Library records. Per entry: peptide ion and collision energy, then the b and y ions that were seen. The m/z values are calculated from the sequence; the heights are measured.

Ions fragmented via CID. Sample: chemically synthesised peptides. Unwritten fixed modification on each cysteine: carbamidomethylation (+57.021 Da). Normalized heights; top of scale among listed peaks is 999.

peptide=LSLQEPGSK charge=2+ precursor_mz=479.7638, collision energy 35
  201.123 -> 290 "b2"
  234.145 -> 16 "y2"
  291.166 -> 32 "y3"
  314.207 -> 48 "b3"
  323.164 -> 32 "y6++"
  379.706 -> 999 "y7++"
  388.219 -> 548 "y4"
  423.222 -> 596 "y8++"
  442.266 -> 177 "b4"
  517.262 -> 451 "y5"
  571.309 -> 338 "b5"
  645.320 -> 693 "y6"
  668.361 -> 16 "b6"
  725.383 -> 64 "b7"
  758.404 -> 693 "y7"
  812.415 -> 32 "b8"
  845.436 -> 290 "y8"

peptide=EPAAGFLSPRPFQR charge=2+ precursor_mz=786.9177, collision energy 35
  547.299 -> 78 "y4"
  638.352 -> 13 "y11++"
  673.870 -> 52 "y12++"
  722.396 -> 999 "y13++"
  870.436 -> 78 "b9"
  1026.537 -> 39 "b10"
  1398.716 -> 39 "b13"

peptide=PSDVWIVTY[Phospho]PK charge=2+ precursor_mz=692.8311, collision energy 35
  244.166 -> 80 "y2"
  300.119 -> 290 "b3"
  399.187 -> 310 "b4"
  400.701 -> 20 "y6++"
  487.195 -> 350 "y3"
  493.741 -> 10 "y7++"
  585.267 -> 370 "b5"
  588.243 -> 490 "y4"
  600.789 -> 10 "y9++"
  644.305 -> 30 "y10++"
  687.311 -> 330 "y5"
  698.351 -> 60 "b6"
  797.419 -> 220 "b7"
  800.395 -> 619 "y6"
  898.467 -> 160 "b8"
  986.475 -> 999 "y7"
  1085.543 -> 130 "y8"
  1141.497 -> 80 "b9"
  1200.570 -> 170 "y9"
  1287.602 -> 100 "y10"

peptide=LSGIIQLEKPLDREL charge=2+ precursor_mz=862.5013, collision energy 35
  258.145 -> 20 "b3"
  371.229 -> 90 "b4"
  417.246 -> 280 "y3"
  484.313 -> 70 "b5"
  500.277 -> 20 "y8++"
  532.273 -> 60 "y4"
  556.819 -> 10 "y9++"
  612.372 -> 180 "b6"
  620.848 -> 60 "y10++"
  645.357 -> 30 "y5"
  654.382 -> 20 "b12++"
  677.390 -> 230 "y11++"
  725.456 -> 100 "b7"
  732.433 -> 60 "b13++"
  733.932 -> 40 "y12++"
  742.409 -> 999 "y6"
  762.443 -> 230 "y13++"
  796.954 -> 210 "b14++"
  805.959 -> 360 "y14++"
  854.498 -> 30 "b8"
  870.504 -> 350 "y7"
  982.593 -> 110 "b9"
  999.547 -> 430 "y8"
  1079.646 -> 10 "b10"
  1112.631 -> 350 "y9"
  1192.730 -> 20 "b11"
  1240.690 -> 260 "y10"
  1307.757 -> 290 "b12"
  1353.774 -> 160 "y11"

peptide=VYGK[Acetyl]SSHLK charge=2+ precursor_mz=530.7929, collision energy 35
  260.197 -> 50 "y2"
  263.139 -> 130 "b2"
  286.164 -> 10 "y5++"
  320.160 -> 20 "b3"
  371.216 -> 20 "y6++"
  397.256 -> 50 "y3"
  399.727 -> 290 "y7++"
  401.198 -> 20 "b7++"
  457.740 -> 20 "b8++"
  481.259 -> 559 "y8++"
  484.288 -> 80 "y4"
  490.266 -> 110 "b4"
  571.320 -> 270 "y5"
  577.298 -> 10 "b5"
  741.425 -> 60 "y6"
  798.447 -> 999 "y7"
  801.389 -> 80 "b7"
  914.473 -> 200 "b8"
  961.510 -> 60 "y8"

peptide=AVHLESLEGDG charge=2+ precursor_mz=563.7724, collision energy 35
  191.066 -> 30 "y2"
  248.088 -> 60 "y3"
  308.172 -> 10 "b3"
  377.130 -> 70 "y4"
  421.256 -> 20 "b4"
  440.232 -> 150 "b8++"
  468.743 -> 50 "b9++"
  478.720 -> 40 "y9++"
  490.214 -> 60 "y5"
  526.256 -> 999 "b10++"
  528.254 -> 30 "y10++"
  550.298 -> 110 "b5"
  577.246 -> 40 "y6"
  637.330 -> 40 "b6"
  706.289 -> 30 "y7"
  750.414 -> 160 "b7"
  879.457 -> 350 "b8"
  936.479 -> 110 "b9"

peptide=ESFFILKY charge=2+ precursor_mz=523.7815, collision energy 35
  182.081 -> 370 "y1"
  217.082 -> 30 "b2"
  268.676 -> 20 "y4++"
  310.176 -> 440 "y2"
  342.210 -> 40 "y5++"
  364.150 -> 30 "b3"
  415.744 -> 80 "y6++"
  423.260 -> 999 "y3"
  433.245 -> 100 "b7++"
  459.260 -> 30 "y7++"
  511.219 -> 40 "b4"
  536.344 -> 480 "y4"
  624.303 -> 50 "b5"
  683.413 -> 150 "y5"
  737.387 -> 130 "b6"
  830.481 -> 70 "y6"
  865.482 -> 260 "b7"

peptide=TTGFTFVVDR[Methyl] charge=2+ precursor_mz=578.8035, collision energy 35
  189.135 -> 100 "y1"
  203.103 -> 180 "b2"
  260.124 -> 70 "b3"
  304.162 -> 160 "y2"
  375.711 -> 20 "y6++"
  403.230 -> 320 "y3"
  407.193 -> 230 "b4"
  449.245 -> 30 "y7++"
  477.756 -> 30 "y8++"
  502.298 -> 410 "y4"
  508.240 -> 130 "b5"
  528.280 -> 90 "y9++"
  649.367 -> 529 "y5"
  655.309 -> 120 "b6"
  750.414 -> 869 "y6"
  754.377 -> 120 "b7"
  853.445 -> 60 "b8"
  897.483 -> 160 "y7"
  954.504 -> 999 "y8"
  968.472 -> 50 "b9"

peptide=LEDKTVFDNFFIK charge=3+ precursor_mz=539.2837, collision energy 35
  243.134 -> 120 "b2"
  260.197 -> 20 "y2"
  334.692 -> 20 "y5++"
  343.690 -> 10 "b6++"
  392.205 -> 20 "y6++"
  407.265 -> 40 "y3"
  417.224 -> 20 "b7++"
  465.740 -> 170 "y7++"
  474.737 -> 50 "b8++"
  486.256 -> 10 "b4"
  554.334 -> 40 "y4"
  587.304 -> 20 "b5"
  605.293 -> 20 "b10++"
  629.845 -> 30 "y10++"
  668.377 -> 120 "y5"
  678.827 -> 80 "b11++"
  686.372 -> 100 "b6"
  687.359 -> 999 "y11++"
  735.369 -> 20 "b12++"
  751.880 -> 350 "y12++"
  783.404 -> 130 "y6"
  833.440 -> 20 "b7"
  930.472 -> 90 "y7"
  1130.588 -> 10 "y9"

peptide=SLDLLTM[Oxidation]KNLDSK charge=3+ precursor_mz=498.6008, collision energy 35
  201.123 -> 70 "b2"
  234.145 -> 40 "y2"
  316.150 -> 20 "b3"
  429.234 -> 10 "b4"
  476.742 -> 30 "y8++"
  533.284 -> 30 "y9++"
  576.299 -> 20 "y5"
  589.826 -> 70 "y10++"
  630.829 -> 50 "b11++"
  647.340 -> 999 "y11++"

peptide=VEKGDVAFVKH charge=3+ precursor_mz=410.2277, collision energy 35
  156.077 -> 535 "y1"
  192.124 -> 18 "y3++"
  229.118 -> 268 "b2"
  265.658 -> 428 "y4++"
  284.172 -> 107 "y2"
  301.176 -> 606 "y5++"
  314.669 -> 89 "b6++"
  350.711 -> 749 "y6++"
  357.213 -> 54 "b3"
  383.240 -> 392 "y3"
  423.721 -> 36 "b8++"
  436.735 -> 232 "y8++"
  473.256 -> 18 "b9++"
  500.782 -> 999 "y9++"
  529.262 -> 482 "b5"
  530.309 -> 981 "y4"
  537.303 -> 71 "b10++"
  565.304 -> 696 "y10++"
  601.346 -> 268 "y5"
  628.330 -> 303 "b6"
  699.367 -> 250 "b7"
  700.414 -> 143 "y6"
  846.436 -> 178 "b8"
  872.462 -> 54 "y8"
  945.504 -> 89 "b9"

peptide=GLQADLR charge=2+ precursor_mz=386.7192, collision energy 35
  171.113 -> 240 "b2"
  175.119 -> 40 "y1"
  288.203 -> 150 "y2"
  299.171 -> 260 "b3"
  301.666 -> 999 "y5++"
  370.208 -> 110 "b4"
  403.230 -> 150 "y3"
  474.267 -> 689 "y4"
  485.235 -> 80 "b5"
  598.320 -> 20 "b6"
  602.326 -> 619 "y5"

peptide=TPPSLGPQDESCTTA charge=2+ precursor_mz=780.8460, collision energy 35
  292.150 -> 35 "y3"
  296.160 -> 24 "b3"
  383.193 -> 411 "b4"
  452.181 -> 400 "y4"
  496.277 -> 999 "b5"
  539.213 -> 129 "y5"
  553.298 -> 282 "b6"
  668.256 -> 153 "y6"
  893.436 -> 94 "b9"
  1008.394 -> 117 "y9"
  1022.479 -> 247 "b10"
  1065.415 -> 646 "y10"
  1109.511 -> 341 "b11"
  1178.499 -> 353 "y11"
  1265.531 -> 59 "y12"
  1269.542 -> 458 "b12"
  1370.589 -> 411 "b13"

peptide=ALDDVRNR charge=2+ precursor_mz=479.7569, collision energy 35
  175.119 -> 70 "y1"
  185.128 -> 40 "b2"
  272.669 -> 999 "y4++"
  289.162 -> 50 "y2"
  300.155 -> 20 "b3"
  330.183 -> 519 "y5++"
  387.696 -> 150 "y6++"
  392.701 -> 10 "b7++"
  415.182 -> 90 "b4"
  444.238 -> 60 "y7++"
  445.263 -> 30 "y3"
  514.251 -> 10 "b5"
  544.331 -> 40 "y4"
  659.358 -> 10 "y5"
  670.352 -> 20 "b6"
  774.385 -> 20 "y6"
  784.395 -> 60 "b7"